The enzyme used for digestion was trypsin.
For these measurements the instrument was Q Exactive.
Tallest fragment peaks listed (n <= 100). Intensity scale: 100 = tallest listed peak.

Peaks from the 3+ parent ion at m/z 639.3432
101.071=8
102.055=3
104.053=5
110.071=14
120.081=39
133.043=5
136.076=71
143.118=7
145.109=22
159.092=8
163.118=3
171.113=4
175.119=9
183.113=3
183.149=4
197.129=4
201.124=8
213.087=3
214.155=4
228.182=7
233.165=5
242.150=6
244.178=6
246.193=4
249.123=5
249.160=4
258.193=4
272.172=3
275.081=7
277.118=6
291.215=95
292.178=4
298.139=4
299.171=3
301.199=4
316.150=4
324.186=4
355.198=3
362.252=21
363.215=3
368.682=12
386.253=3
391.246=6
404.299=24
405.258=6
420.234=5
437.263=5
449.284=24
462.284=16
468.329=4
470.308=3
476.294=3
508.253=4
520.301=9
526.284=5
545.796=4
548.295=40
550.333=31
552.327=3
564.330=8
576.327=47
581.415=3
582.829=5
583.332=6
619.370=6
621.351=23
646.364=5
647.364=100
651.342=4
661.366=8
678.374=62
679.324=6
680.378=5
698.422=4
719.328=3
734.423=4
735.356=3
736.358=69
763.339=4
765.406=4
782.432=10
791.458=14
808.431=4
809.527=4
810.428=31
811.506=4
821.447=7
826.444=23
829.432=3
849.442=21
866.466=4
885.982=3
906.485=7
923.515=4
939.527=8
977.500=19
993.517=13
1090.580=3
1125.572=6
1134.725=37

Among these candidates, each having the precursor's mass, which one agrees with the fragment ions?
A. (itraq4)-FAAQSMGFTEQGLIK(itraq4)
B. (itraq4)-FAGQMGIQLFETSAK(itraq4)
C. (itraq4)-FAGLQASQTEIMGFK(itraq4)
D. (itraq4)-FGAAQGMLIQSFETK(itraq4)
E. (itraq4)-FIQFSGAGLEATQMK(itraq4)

Answer: B
The b and y ion matches total 4 for A, 14 for B, 5 for C, 3 for D and 4 for E.

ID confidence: secure, 99%
Matched peaks: immonium Q at 101.071; immonium E at 102.055; immonium M at 104.053; immonium F at 120.081; tag ion at 145.109; y1 at 291.215; b1 at 292.178; int GIQ at 299.171; y2 at 362.252; b2 at 363.215; b3 at 420.234; y3 at 449.284; a4 at 520.301; b4 at 548.295; y4 at 550.333; y5-H2O at 661.366; b6-NH3 at 719.328; b6 at 736.358; y6-H2O at 808.431; a7 at 821.447; y6 at 826.444; b7 at 849.442; y7 at 939.527; b8 at 977.500; b9 at 1090.580
Further peaks fit a co-eluting peptide: (itraq4)-VFANAYLSDLGGC(cam)IK(itraq4), charge 3, m/z 639.34; its peaks: b2 at 391.246; y2 at 404.299; b3 at 462.284; y3 at 564.330; b4 at 576.327; y4 at 621.351; b5 at 647.364; y5 at 678.374; y6 at 791.458; b6 at 810.428; y7 at 906.485; b7 at 923.515; y8 at 993.517; b9 at 1125.572